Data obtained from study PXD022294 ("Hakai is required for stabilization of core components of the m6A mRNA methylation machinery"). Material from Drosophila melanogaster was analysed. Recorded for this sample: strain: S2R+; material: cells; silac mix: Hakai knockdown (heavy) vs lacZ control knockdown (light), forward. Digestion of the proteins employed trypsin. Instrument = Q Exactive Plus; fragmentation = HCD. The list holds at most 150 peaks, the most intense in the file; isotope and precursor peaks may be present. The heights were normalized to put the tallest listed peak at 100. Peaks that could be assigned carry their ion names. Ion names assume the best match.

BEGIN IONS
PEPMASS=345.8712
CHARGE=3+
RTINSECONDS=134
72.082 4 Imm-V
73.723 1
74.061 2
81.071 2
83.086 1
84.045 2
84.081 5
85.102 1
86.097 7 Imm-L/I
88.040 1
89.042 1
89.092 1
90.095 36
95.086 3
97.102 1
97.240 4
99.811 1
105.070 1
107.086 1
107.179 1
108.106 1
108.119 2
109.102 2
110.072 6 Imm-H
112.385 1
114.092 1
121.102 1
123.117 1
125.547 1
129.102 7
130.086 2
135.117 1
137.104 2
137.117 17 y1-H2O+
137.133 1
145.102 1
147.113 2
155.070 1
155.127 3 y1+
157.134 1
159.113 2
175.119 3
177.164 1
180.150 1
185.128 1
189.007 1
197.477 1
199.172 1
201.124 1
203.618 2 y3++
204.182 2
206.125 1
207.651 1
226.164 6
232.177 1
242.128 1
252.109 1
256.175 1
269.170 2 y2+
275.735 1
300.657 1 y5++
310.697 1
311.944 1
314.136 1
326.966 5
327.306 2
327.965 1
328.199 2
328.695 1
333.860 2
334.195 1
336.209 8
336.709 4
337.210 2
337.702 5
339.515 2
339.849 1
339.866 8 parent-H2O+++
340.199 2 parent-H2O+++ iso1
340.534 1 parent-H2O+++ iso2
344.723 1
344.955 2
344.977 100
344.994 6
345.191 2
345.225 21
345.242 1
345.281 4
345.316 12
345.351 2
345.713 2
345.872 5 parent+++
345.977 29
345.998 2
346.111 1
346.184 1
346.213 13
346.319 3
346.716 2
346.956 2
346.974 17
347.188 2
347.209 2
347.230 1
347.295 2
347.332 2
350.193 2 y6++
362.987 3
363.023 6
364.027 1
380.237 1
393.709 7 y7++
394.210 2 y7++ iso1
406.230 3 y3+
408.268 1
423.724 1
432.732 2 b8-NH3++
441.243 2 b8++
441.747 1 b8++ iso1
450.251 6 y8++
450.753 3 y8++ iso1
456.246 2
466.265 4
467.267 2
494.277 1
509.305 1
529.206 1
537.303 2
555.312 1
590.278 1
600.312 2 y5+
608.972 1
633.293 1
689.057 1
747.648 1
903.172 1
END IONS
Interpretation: K[Label:13C(6)15N(2)]LSVGHHNK[Label:13C(6)15N(2)]
Match probability: 90%
Elemental formula: C32[13C]12H74N12[15N]4O12
Monoisotopic mass: 1034.5956 Da
Mass error: -3.7 ppm
Bonds covered: 7 of 8
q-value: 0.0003
Species: Drosophila melanogaster
Neutral mass: 1034.592 Da
Order not shown by the fragments: G5-H6